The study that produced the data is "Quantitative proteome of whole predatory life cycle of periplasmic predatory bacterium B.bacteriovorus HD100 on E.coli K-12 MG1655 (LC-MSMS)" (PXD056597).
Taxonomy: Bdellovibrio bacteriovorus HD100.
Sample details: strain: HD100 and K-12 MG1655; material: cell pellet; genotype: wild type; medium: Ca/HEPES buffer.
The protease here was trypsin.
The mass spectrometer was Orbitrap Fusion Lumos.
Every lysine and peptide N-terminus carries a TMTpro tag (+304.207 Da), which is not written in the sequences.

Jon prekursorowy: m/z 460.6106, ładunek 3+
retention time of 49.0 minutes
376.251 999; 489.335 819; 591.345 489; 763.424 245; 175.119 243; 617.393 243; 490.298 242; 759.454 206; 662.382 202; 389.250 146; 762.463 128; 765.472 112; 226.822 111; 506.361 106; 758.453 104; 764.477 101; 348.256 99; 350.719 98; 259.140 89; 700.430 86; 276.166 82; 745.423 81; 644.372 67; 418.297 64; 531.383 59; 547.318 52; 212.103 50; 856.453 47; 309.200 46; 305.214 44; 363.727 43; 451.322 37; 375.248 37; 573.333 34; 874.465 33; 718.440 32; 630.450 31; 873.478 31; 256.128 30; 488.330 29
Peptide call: AIQTATTITR (almost certain)
Formula: C53[13C]7H107N15[15N]2O19; Monoisotopic mass: 1378.8105 Da; Error: -0.4 ppm; Explained intensity: 74%; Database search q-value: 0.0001; Observed mass: 1378.810 Da
Annotated peaks:
376.251 999 (b1+); 489.335 819 (b2+); 591.345 489 (y5+); 763.424 245 (y7+); 175.119 243 (y1+); 617.393 243 (b3+); 490.298 242 (y4+); 759.454 206 (unknown); 662.382 202 (y6+); 389.250 146 (y3+); 762.463 128 (unknown); 765.472 112 (unknown); 226.822 111 (unknown); 506.361 106 (unknown); 758.453 104 (unknown); 764.477 101 (unknown); 348.256 99 (a1+); 350.719 98 (unknown); 259.140 89 (y2-NH3+); 700.430 86 (b4-H2O+); 276.166 82 (y2+); 745.423 81 (y7-H2O+); 644.372 67 (y6-H2O+); 418.297 64 (unknown); 531.383 59 (unknown); 547.318 52 (unknown); 212.103 50 (unknown); 856.453 47 (unknown); 309.200 46 (unknown); 305.214 44 (whole tag); 363.727 43 (unknown); 451.322 37 (unknown); 375.248 37 (unknown); 573.333 34 (y5-H2O+); 874.465 33 (y8-NH3+); 718.440 32 (b4+); 630.450 31 (unknown); 873.478 31 (y8-H2O+); 256.128 30 (unknown); 488.330 29 (unknown)